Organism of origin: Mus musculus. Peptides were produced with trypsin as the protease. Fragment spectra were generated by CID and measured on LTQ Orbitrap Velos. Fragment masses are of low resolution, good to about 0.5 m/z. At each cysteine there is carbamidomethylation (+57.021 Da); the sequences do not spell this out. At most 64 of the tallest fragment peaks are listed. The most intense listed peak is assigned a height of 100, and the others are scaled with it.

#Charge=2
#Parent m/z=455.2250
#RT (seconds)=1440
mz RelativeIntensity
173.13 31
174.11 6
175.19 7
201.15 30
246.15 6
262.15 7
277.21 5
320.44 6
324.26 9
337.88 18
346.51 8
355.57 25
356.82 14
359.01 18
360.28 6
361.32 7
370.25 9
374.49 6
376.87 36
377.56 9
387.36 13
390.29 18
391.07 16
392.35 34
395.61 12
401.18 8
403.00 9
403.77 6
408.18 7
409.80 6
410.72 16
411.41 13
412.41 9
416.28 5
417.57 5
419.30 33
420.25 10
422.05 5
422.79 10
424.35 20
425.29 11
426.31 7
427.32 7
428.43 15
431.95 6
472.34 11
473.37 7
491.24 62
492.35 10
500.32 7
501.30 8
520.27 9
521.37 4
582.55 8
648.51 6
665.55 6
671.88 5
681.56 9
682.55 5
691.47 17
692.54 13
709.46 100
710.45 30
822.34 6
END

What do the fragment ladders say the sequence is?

With m/z 455.2250 and charge 2+, the precursor has a neutral mass of 908.435 Da.

The y series is read from the C-terminus and starts from water plus a proton (19.018):
y1 175.19: +156.17 = R
y2 262.15: +86.96 = S
y3 390.29: +128.14 = K/Q
y4 491.24: +100.95 = T
y 709.46: +218.22 = a gap consistent with A + F, or A + M(+15.99), or M + S
Intact peptide (MH+) less the final y ion: 199.98 = a gap consistent with A + E, or L/I + S, or T + V

b ions read from the N-terminal end; the starting point is a proton (1.007):
b2 201.15: +200.14 = a gap consistent with A + E, or L/I + S, or T + V
b 419.30: +218.15 = a gap consistent with A + F, or A + M(+15.99), or M + S
b 520.27: +100.97 = T
b 648.51: +128.24 = K/Q
MH+ minus water minus the last b ion: 242.92 = a gap consistent with D + K/Q, or E + N, or G + W, or R + S

Result: <200.14><218.15>T(K/Q)SR, incomplete where a mass is shown.

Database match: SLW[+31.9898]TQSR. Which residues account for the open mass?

200.14 = SL (calculated 200.116)
218.15 = W[+31.9898] (calculated 218.069)
Its calculated mass is 908.435 Da, and the precursor gives 908.435.

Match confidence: strong, 90%
Annotated peaks:
- 709.46: y5
- 491.24: y4
- 419.30: b3
- 173.13: a2
- 201.15: b2
- 710.45: y5+i
- 390.29: y3
- 420.25: b3+i
- 492.35: y4+i
- 520.27: b4
- 401.18: b3-18
- 175.19: y1
- 262.15: y2
- 648.51: b5
- 246.15: y4^2